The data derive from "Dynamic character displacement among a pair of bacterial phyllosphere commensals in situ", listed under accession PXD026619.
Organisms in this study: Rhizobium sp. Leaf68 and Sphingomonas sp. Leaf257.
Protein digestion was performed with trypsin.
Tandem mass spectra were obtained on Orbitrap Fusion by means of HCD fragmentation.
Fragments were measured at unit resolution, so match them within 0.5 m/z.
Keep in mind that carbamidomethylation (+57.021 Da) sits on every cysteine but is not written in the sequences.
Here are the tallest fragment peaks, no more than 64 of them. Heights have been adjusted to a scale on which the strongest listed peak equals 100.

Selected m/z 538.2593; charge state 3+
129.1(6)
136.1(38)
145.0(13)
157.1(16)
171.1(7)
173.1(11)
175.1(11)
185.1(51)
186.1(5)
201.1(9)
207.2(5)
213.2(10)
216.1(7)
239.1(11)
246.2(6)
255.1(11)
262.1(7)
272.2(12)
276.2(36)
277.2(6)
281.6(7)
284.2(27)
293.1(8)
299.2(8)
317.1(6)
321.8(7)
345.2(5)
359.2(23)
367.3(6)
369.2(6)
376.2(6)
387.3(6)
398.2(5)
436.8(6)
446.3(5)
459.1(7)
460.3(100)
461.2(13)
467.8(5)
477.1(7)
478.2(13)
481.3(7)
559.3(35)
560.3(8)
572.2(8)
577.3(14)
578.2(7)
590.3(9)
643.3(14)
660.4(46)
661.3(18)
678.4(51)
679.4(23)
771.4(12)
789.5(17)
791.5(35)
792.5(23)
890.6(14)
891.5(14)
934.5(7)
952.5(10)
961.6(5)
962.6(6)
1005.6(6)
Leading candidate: SGATCIAYETVTSPR (0.99)
Modified residues: only the fixed ones
Elemental formula: C67H109N19O25S
Theoretical neutral mass: 1611.7563 Da
Error: -0.1 ppm
Backbone bonds with an ion: 13 of 14
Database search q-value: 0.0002
Neutral mass: 1611.756 Da
Order taken from the database: S1-G2
Interpreted peaks: y1+ = 175.1; y2+ = 272.2; y3+ = 359.2; y4+ = 460.3; y5+ = 559.3; y6+ = 660.4; y7+ = 789.5; y8+ = 952.5; b2+ = 145.0; b3+ = 216.1; b4+ = 317.1; b5++ = 239.1; b6+ = 590.3; b11++ = 577.3; y1-H2O+ = 157.1; y2-NH3+ = 255.1; y7-H2O+ = 771.4; y8-H2O+ = 934.5; y8-H2O++ = 467.8; b4-H2O+ = 299.2; b5-H2O+ = 459.1; b6-H2O+ = 572.2; y6-NH3+ or b7-H2O+ = 643.3; Imm-Y = 136.1; y4+ M+1 = 461.2; y5+ M+1 = 560.3